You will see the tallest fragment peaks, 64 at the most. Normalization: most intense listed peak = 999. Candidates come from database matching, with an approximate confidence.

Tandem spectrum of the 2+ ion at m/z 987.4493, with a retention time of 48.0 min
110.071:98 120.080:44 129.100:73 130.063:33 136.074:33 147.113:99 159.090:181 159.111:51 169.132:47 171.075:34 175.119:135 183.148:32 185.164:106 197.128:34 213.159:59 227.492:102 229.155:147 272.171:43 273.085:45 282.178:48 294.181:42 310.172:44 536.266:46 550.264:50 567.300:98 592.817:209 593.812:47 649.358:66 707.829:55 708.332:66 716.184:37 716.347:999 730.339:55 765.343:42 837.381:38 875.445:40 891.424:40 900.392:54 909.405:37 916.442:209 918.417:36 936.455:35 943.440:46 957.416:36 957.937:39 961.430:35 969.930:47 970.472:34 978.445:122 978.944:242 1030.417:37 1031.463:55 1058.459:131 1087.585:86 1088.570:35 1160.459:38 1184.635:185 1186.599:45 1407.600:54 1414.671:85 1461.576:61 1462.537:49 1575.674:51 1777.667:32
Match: GPSWDPFRDWYPAHSR
How sure: 90%
Other contenders: none in contention
Modifications: none | Calculated mass: 1972.8969 Da | Precursor error: -6.5 ppm | Intensity explained: 53% | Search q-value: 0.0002 | Source protein: Heat shock protein beta-1 (HSPB1, Q3T149) | Taxon: Bos taurus | Observed mass: 1972.884 Da | Stretches of unproven order: G1-D5, P6-R8, W10-Y11, P12-A13, H14-S15
Ions assigned: 716.347 (y11^2+); 978.944 (precursor-NH3^2+); 916.442 (y7); 159.090 (W immonium); 175.119 (y1); 1058.459 (b9); 978.445 (precursor-H2O^2+); 110.071 (H immonium); 567.300 (y5); 1414.671 (y11-NH3); 708.332 (y11-NH3^2+ M+1); 707.829 (y11-NH3^2+); 1031.463 (y8); 900.392 (b15^2+); 1407.600 (b11); 1575.674 (b13); 550.264 (y5-NH3); 943.440 (b8); 120.080 (F immonium); 765.343 (y12-NH3^2+); 136.074 (Y immonium)

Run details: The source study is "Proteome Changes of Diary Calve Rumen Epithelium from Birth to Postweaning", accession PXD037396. Material from Bos taurus was analysed. The sample: strain: Holstein; material: rumen epithelium. Peptides were produced with trypsin as the protease. Measured on Q Exactive HF (HCD).